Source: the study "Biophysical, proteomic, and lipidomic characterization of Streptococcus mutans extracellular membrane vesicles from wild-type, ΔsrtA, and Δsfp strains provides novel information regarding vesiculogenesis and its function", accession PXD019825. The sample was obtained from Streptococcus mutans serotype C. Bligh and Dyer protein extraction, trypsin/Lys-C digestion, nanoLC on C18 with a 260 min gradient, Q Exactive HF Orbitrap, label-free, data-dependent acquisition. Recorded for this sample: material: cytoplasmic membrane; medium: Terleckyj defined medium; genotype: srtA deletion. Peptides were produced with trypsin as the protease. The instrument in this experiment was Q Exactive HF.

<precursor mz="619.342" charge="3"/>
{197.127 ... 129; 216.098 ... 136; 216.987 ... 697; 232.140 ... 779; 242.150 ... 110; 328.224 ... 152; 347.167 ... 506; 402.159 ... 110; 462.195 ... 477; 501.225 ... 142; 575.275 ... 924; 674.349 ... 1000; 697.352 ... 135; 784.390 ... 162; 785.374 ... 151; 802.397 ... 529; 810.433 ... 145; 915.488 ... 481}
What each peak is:
- internal SQ, 216.098
- y2, 232.140
- internal LQ, 242.150
- internal ITL, 328.224
- y3, 347.167
- b4, 402.159
- y4, 462.195
- b5, 501.225
- y5, 575.275
- y6, 674.349
- b7-H2O, 697.352
- y7-H2O, 784.390
- y7-NH3, 785.374
- y7, 802.397
- b8-H2O, 810.433
- y8, 915.488
Proposed sequence: ADSQVITLLLQVLDDGR
Match confidence: near certain
Modifications: none
Molecular formula: C80H138N22O28
Calculated monoisotopic mass: 1855.0051 Da
Matched intensity: 88%
Bond coverage: 9 of 16
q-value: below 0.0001
Protein match: ATP-dependent Clp protease ATP-binding subunit (IGS65_003420, A0AAX1K4C1)
Protein positions: 531-547
Order not shown by the fragments: A1-Q4, I6-L9, G16-R17